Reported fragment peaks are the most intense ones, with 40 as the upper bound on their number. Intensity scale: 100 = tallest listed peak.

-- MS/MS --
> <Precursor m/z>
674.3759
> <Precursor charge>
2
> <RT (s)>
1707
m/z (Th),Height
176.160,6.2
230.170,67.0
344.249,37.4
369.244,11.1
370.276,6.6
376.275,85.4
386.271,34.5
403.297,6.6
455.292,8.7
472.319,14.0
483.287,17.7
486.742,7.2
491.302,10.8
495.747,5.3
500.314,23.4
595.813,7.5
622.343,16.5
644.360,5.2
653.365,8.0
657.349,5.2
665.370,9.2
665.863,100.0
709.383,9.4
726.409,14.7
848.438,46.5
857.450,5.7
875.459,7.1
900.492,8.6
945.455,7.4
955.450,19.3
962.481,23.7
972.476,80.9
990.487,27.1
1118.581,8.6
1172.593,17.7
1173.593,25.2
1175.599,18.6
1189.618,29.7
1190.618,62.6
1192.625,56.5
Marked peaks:
ion	m/z
y1 +K[TMT6plex]	376.275
y2 +D	491.302
y3 +M	622.343
y5 +PE	848.438
y6 +N	962.481
b1 +[TMT6plex]-R	386.271
b2 +N	500.314
b4 +PE	726.409
b5 +M	857.450
b6 +D	972.476
b6²⁺	486.742
y6-NH3	945.455
b2-NH3	483.287
b4-NH3	709.383
b6-NH3	955.450
a2	472.319
p-H2O²⁺	665.370
p-NH3²⁺	665.863
intact tag	230.170
Best hit: [TMT6plex]-RNPEMDK[TMT6plex] (0.99)
PTMs: a TMT 6/10/11-plex tag on the N-terminus and a TMT 6/10/11-plex tag on K7
Theoretical neutral mass: 1346.7382 Da
Precursor mass error: -0.7 ppm
Matched intensity: 62%
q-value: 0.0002
From protein: Muscle-specific protein 20 (Mp20, P14318)
Protein positions: 15-21
Stretches of unproven order: P3-E4

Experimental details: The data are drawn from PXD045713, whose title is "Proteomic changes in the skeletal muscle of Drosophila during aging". Organism: Drosophila melanogaster. Sample conditions: run type: fraction series; strain: w1118; material: thorax (skeletal muscle), male; mixed conditions: age 1 week and 8 weeks; fraction: 8. The peptides result from digestion with trypsin. Fragmentation: HCD; instrument: Orbitrap Fusion.